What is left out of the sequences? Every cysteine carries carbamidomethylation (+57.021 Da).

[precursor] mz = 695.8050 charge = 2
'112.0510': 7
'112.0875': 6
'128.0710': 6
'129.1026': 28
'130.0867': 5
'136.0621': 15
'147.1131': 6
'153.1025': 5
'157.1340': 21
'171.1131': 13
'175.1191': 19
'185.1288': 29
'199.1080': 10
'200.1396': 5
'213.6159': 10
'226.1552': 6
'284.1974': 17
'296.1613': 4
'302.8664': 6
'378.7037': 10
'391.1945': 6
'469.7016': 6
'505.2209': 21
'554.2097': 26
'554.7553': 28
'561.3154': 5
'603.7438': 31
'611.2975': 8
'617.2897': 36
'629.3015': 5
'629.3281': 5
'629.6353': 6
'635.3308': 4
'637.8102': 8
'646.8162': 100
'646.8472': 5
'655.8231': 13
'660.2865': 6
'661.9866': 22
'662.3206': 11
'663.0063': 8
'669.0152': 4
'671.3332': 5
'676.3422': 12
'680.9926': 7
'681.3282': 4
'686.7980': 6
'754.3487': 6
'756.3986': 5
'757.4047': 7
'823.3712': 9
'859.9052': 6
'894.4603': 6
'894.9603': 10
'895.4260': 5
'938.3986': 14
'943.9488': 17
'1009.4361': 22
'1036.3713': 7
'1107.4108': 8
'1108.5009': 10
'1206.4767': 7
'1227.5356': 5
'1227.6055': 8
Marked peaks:
* 175.12 = y1
* 391.19 = y3
* 617.29 = y5
* 754.35 = y6
* 1036.37 = y8
* 1107.41 = y9
* 554.21 = y9^2+
* 1206.48 = y10
* 603.74 = y10^2+
* 660.29 = y11^2+
* 185.13 = b2
* 284.20 = b3
* 823.37 = y7-98
* 938.40 = y8-98
* 469.70 = y8-98^2+
* 1009.44 = y9-98
* 505.22 = y9-98^2+
* 1108.50 = y10-98
* 554.76 = y10-98^2+
* 611.30 = y11-98^2+
* 676.34 = b7-98
* 157.13 = a2
* 646.82 = p-98^2+
* 686.80 = p-18^2+
* 171.11 = internal VA
* 112.09 = imm. R-17
Proposed sequence: ALVADS(ph)HPESER (confidence 0.99)
Modified residues: phosphorylation on S6 | Calculated monoisotopic mass: 1389.5926 Da | Precursor mass error: +2.1 ppm | Explained intensity: 61% | Cleavages seen: 8 of 11 | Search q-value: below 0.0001 | Source protein: Spectrin beta chain, non-erythrocytic 1 (SPTBN1, Q01082) | Species: Homo sapiens

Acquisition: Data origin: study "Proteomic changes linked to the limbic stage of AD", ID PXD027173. The biological material was derived from Homo sapiens. Experimental condition: material: brain tissue, entorhinal cortex; clinical group: Alzheimer's disease (Braak stage III-IV); extract: Fe(III)-IMAC phosphopeptide enrichment. Protease used: trypsin. Run on Q Exactive HF, fragmented with HCD.